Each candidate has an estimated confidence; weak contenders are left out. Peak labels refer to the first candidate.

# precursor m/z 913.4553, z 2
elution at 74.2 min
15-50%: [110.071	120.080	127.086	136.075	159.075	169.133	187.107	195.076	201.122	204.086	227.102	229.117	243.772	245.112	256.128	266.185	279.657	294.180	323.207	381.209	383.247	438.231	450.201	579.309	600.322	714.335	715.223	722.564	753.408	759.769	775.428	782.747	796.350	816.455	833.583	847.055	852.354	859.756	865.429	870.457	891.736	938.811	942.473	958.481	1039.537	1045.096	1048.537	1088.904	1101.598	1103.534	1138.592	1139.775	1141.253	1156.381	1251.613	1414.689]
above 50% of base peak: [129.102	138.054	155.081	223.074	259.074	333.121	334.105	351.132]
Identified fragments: y2 +M[+15.9949]G = 223.074, y3 +Q = 351.132, y4 +V = 450.201, y8 = 796.350, y11 +PPL = 1103.534, b2 +DL = 229.117, b6 = 579.309, b12 = 1101.598, y2-CH4SO = 159.075, y3-H2O = 333.121, y3-NH3 = 334.105, y11-CH4SO = 1039.537, a2 = 201.122
Likeliest peptide: DLGPPVSGPPLATSSVQM[+15.9949]G
P(correct): 90%
Lower-ranked matches: -
Molecular formula: C78H128N20O28S; Error: +1.8 ppm; Cleavages seen: 8 of 18; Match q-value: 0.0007; Organism: Homo sapiens; Residues whose order the peaks leave open: D1-L2, G3-V6, S7-G8, P9-L11, T13-S15, M18-G19

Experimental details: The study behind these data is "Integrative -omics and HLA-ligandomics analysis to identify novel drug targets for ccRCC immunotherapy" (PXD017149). Sample: Homo sapiens. Sample details: material: tumor tissue; clinical group: clear cell renal cell carcinoma; extract: HLA class II peptides (Tü39 and L243 immunoprecipitation). Protease digestion: not performed. Acquisition details: instrument LTQ Orbitrap, fragmentation HCD.